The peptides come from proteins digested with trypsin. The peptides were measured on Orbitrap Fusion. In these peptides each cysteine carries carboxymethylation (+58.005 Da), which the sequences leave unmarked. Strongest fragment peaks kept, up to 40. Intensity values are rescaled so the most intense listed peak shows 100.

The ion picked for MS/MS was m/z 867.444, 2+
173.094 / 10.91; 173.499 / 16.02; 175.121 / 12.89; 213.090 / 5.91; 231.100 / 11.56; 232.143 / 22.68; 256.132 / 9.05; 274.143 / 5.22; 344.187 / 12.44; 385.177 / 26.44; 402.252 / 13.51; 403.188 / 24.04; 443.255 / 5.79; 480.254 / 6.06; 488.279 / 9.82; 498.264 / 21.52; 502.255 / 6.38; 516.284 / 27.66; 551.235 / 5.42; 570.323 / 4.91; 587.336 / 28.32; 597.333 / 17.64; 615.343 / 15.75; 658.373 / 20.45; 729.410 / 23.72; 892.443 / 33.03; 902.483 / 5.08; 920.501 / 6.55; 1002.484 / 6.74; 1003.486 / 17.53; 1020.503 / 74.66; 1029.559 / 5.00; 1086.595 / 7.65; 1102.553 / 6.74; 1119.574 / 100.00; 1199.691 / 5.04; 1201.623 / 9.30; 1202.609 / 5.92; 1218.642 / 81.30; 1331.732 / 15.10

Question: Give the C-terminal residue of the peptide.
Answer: R = arginine.

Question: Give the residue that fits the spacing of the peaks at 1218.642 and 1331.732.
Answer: The two peaks differ by 113.090; this matches leucine or isoleucine (L/I), residue mass 113.084.

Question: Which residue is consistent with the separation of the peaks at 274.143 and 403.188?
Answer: The match is glutamate (E): gap 129.045, residue mass 129.043.

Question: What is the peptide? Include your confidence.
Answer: {"TATEIVVQM[Dioxidation]AAANGIGR": "good"}

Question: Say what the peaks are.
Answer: {"173.094": "b2", "175.121": "y1", "213.090": "int. TE-H2O", "231.100": "int. TE", "232.143": "y2", "256.132": "b3-H2O", "274.143": "b3", "344.187": "int. TEI", "385.177": "b4-H2O", "402.252": "y4", "403.188": "b4", "443.255": "int. TEIV", "498.264": "b5-H2O", "587.336": "y6", "597.333": "b6-H2O", "615.343": "b6", "658.373": "y7", "729.410": "y8", "892.443": "y9", "1020.503": "y10", "1102.553": "y11-NH3", "1119.574": "y11", "1201.623": "y12-NH3", "1218.642": "y12", "1331.732": "y13"}

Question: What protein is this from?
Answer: Phosphoglucomutase 5 (A0A8D1KPQ3), residues 74 to 90 (shared; other genes: 9).